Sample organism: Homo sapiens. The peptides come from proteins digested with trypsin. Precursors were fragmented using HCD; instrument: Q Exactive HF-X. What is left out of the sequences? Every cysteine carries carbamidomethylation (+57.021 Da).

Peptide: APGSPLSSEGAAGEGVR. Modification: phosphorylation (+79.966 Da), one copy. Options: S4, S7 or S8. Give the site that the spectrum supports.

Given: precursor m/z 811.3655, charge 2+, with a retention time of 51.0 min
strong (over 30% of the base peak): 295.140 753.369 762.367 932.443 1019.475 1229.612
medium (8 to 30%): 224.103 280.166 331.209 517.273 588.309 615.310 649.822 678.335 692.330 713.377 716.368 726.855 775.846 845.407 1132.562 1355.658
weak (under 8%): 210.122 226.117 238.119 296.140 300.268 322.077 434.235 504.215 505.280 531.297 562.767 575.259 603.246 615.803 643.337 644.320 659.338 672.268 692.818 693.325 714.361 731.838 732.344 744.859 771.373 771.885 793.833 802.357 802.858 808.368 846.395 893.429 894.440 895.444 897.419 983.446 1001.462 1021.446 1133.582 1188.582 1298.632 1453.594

Ion(s) y13++ at 615.310, y11 at 1019.475 and y13 at 1229.612: match for S4, no match for S7. The modification must be on S4, not on S8, to fit y10 at 932.443, y11 at 1019.475 and y13 at 1229.612. The position is S4, as in APGS(ph)PLSSEGAAGEGVR.

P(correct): 99%
Peak identities: 226.117 -> b3, 295.140 -> b4-H3PO4, 322.077 -> int PGS(ph), 331.209 -> y3, 505.280 -> b6-H3PO4, 517.273 -> y5, 588.309 -> y6, 615.310 -> y13++, 649.822 -> y14-H3PO4++, 672.268 -> b7-H2O, 678.335 -> y15-H3PO4++, 716.368 -> y8, 726.855 -> y16-H3PO4++, 775.846 -> y16++, 802.357 -> p-H2O++, 802.858 -> p-NH3++, 845.407 -> y9, 932.443 -> y10, 1001.462 -> y11-H2O, 1019.475 -> y11, 1132.562 -> y12, 1229.612 -> y13, 1298.632 -> y14-H3PO4, 1355.658 -> y15-H3PO4